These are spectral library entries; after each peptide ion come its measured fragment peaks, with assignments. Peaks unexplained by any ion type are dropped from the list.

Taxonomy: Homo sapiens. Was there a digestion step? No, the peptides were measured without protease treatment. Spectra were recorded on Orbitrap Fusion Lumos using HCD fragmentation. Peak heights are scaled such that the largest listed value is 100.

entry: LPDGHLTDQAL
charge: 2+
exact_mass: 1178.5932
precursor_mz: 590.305
peakList:
  110.071: 17.6  # imm(H)
  132.102: 75.7  # y1
  183.149: 23.4  # a2
  203.139: 59.2  # y2
  211.144: 14.8  # b2
  313.187: 11.8  # y3-H2O
  315.130: 9.3  # int(DQA)
  326.170: 12.2  # b3
  345.141: 8.2  # int(TDQ)
  407.168: 9.0  # int(PDGH)
  425.208: 33.1  # b8^2+
  480.724: 14.3  # b9-NH3^2+
  489.238: 70.2  # b9^2+
  492.257: 19.1  # a5
  516.243: 18.8  # b10-NH3^2+
  520.251: 42.8  # b5
  524.759: 23.0  # b10^2+
  525.252: 29.9  # y10-NH3^2+
  533.763: 29.4  # y10^2+
  605.342: 13.5  # a6
  621.299: 17.9  # int(PDGHLT)
  633.336: 30.9  # b6
  716.371: 8.6  # b7-H2O
  734.387: 13.7  # b7
  831.399: 12.6  # b8-H2O
  849.410: 72.3  # b8
  949.476: 11.1  # a9
  959.458: 16.8  # b9-H2O
  960.449: 8.0  # b9-NH3
  969.461: 17.6  # y9
  977.469: 100.0  # b9
  1020.513: 13.7  # a10
  1030.497: 9.7  # b10-H2O
  1031.488: 16.6  # b10-NH3
  1048.507: 59.5  # b10
  1066.517: 32.7  # y10
Confidence in the match: high, 99%